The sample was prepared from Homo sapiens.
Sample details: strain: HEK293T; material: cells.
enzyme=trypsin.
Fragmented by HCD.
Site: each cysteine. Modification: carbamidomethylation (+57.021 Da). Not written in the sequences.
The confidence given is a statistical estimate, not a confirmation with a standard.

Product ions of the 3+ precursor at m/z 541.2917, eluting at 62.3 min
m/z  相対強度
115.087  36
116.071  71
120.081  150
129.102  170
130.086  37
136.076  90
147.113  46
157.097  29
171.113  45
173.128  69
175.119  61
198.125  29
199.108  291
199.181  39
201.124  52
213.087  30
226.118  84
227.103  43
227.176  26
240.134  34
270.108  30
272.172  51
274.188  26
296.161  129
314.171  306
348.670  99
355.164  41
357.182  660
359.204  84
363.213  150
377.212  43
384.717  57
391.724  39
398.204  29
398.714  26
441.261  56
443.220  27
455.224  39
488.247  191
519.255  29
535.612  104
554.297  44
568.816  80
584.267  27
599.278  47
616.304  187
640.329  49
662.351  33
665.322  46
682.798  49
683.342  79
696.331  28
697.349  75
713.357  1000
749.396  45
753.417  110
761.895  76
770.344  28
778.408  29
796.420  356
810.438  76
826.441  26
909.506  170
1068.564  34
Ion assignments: 129.102 (a2), 157.097 (b2), 175.119 (y1), 198.125 (int PQ-CO), 199.181 (int LI-CO), 213.087 (int PD), 226.118 (int PQ), 227.176 (int LI), 270.108 (int GPD), 272.172 (y2), 348.670 (y6-NH3 2+), 355.164 (int PQE), 357.182 (y6 2+), 359.204 (y3), 398.204 (int PDGK), 398.714 (b8 2+), 488.247 (y4), 535.612 (p-NH3 3+), 554.297 (b6), 599.278 (y5-NH3), 616.304 (y5), 640.329 (int PDGKEL), 665.322 (b7-H2O), 683.342 (b7), 696.331 (y6-NH3), 713.357 (y6), 761.895 (y14 2+), 778.408 (b8-H2O), 796.420 (b8), 826.441 (y7), 909.506 (b9), 1068.564 (y9)
Top hit: VGPDGKELIPQESPR [99%]
Elemental formula: C70H116N20O24
Theoretical neutral mass: 1620.8471 Da
Precursor error: +3.8 ppm
Intensity explained: 62%
Backbone bonds with an ion: 11 of 14
Protein: Splicing factor ESS-2 homolog (ESS2, Q96DF8)
Species: Homo sapiens
Stretches of unproven order: P3-K6